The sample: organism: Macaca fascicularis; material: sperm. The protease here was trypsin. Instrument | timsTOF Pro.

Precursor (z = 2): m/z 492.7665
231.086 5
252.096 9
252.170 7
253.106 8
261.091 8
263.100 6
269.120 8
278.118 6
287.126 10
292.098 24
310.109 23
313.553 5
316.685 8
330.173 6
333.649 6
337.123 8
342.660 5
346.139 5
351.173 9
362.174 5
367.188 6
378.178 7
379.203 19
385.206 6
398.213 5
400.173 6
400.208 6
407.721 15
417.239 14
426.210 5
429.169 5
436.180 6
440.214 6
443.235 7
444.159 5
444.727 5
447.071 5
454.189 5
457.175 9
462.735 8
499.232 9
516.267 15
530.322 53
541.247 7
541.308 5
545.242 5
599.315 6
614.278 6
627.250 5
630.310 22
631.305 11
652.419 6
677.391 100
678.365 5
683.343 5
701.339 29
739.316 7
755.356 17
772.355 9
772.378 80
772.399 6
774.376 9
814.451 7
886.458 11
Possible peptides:
1. VLAANHFGR (99%)
Calculated mass: 983.5301 Da; Error: -11.8 ppm; Explained intensity: 30%; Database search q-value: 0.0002; Peptide ends: one end was not made by the enzyme; Order not shown by the fragments: F7-R9
Peak labels:
231.086 5 ?
252.096 9 ?
252.170 7 ?
253.106 8 ?
261.091 8 ?
263.100 6 ?
269.120 8 ?
278.118 6 ?
287.126 10 ?
292.098 24 ?
310.109 23 ?
313.553 5 ?
316.685 8 ?
330.173 6 ?
333.649 6 ?
337.123 8 ?
342.660 5 y6-NH3^2
346.139 5 ?
351.173 9 y6^2
362.174 5 y3-NH3
367.188 6 ?
378.178 7 y7-NH3^2
379.203 19 y3
385.206 6 ?
398.213 5 ?
400.173 6 ?
400.208 6 ?
407.721 15 ?
417.239 14 ?
426.210 5 ?
429.169 5 ?
436.180 6 ?
440.214 6 ?
443.235 7 y8^2
444.159 5 ?
444.727 5 ?
447.071 5 ?
454.189 5 ?
457.175 9 ?
462.735 8 ?
499.232 9 y4-NH3
516.267 15 y4
530.322 53 ?
541.247 7 ?
541.308 5 ?
545.242 5 ?
599.315 6 ?
614.278 6 ?
627.250 5 ?
630.310 22 y5
631.305 11 ?
652.419 6 ?
677.391 100 ?
678.365 5 ?
683.343 5 ?
701.339 29 y6
739.316 7 ?
755.356 17 y7-NH3
772.355 9 ?
772.378 80 y7
772.399 6 ?
774.376 9 ?
814.451 7 ?
886.458 11 ?